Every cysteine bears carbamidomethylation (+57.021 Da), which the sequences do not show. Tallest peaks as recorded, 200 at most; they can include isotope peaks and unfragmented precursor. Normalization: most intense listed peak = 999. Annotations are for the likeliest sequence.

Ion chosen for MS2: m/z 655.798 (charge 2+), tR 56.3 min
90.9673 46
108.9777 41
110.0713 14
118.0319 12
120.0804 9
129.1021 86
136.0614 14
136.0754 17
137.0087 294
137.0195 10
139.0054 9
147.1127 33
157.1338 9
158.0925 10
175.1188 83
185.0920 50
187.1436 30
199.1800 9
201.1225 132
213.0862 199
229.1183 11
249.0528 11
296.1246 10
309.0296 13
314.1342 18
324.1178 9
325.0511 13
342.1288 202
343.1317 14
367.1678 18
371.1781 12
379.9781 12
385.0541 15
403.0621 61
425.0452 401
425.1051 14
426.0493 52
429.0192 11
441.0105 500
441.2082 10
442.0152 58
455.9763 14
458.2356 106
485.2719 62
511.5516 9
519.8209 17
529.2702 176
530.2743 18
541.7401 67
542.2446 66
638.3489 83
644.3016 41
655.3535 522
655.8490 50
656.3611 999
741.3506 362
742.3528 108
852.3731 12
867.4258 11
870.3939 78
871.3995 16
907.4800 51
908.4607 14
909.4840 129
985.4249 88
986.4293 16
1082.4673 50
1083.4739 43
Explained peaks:
175.1188,y1
458.2356,y4
529.2702,y5
644.3016,y6
741.3506,y7
371.1781,y7(2+)
870.3939,y8
985.4249,y9
1082.4673,y10
541.7401,y10(2+)
229.1183,b2
158.0925,y1-NH3
441.2082,y4-NH3
201.1225,a2
324.1178,PDE-H2O internal
342.1288,PDE internal
343.1317,PDE internal+i
530.2743,y5+i
542.2446,y10(2+)+i
742.3528,y7+i
871.3995,y8+i
986.4293,y9+i
1083.4739,y10+i
Best candidate: DLPDEPDAPADR
Certainty: 0.99
Could also be: none
Modifications: none
Molecular formula: C54H83N15O23
Theoretical neutral mass: 1309.5786 Da
Intensity explained: 30%
Bonds covered: 8 of 11
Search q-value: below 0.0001
Measured neutral mass: 1309.581 Da

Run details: Organisms in this study: Macaca mulatta and Rattus norvegicus. The proteins had been digested by trypsin. Measured on Q Exactive.